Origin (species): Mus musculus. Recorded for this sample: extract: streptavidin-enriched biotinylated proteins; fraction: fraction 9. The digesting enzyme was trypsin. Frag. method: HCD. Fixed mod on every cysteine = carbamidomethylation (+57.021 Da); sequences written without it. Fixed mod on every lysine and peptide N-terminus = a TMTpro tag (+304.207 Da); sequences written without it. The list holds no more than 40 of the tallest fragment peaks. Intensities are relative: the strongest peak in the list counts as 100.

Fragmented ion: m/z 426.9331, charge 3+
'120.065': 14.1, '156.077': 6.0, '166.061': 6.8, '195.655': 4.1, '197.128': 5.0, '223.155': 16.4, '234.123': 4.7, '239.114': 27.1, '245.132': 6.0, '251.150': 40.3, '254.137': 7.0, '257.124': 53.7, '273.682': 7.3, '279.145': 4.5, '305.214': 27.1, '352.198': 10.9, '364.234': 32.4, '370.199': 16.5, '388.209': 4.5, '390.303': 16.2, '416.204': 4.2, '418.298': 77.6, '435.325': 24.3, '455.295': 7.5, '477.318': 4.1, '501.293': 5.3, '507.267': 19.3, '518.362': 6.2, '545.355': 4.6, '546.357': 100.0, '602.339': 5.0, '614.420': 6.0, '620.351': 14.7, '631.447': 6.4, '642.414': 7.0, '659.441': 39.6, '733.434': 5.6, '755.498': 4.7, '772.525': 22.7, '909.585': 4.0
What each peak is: 120.065: y1 +T | 257.124: y2 +H | 507.267: y4 +HI | 254.137: y4^2 | 620.351: y5 +L | 733.434: y6 +I | 418.298: b1 +L | 546.357: b2 +Q | 659.441: b3 +I | 772.525: b4 +L | 909.585: b5 +H | 455.295: b5^2 | 239.114: y2-H2O | 352.198: y3-H2O | 245.132: y4-H2O^2 | 602.339: y5-H2O | 642.414: b3-NH3 | 755.498: b4-NH3 | 390.303: a1 | 518.362: a2 | 631.447: a3 | 223.155: internal LH-CO | 251.150: internal LH | 364.234: internal ILH | 388.209: internal HIH | 477.318: internal ILHI | 501.293: internal LHIH | 305.214: cleaved tag
What it could be:
- LQILHIHT (high, 99%)
PTMs: only the fixed ones
Formula: C53[13C]7H100N14[15N]2O14
Protein: Vesicle-fusing ATPase (Nsf, P46460)
Protein's organism: Mus musculus
Measured neutral mass: 1277.777 Da
Termini: one end was not made by the enzyme
Residues the ladder does not order: none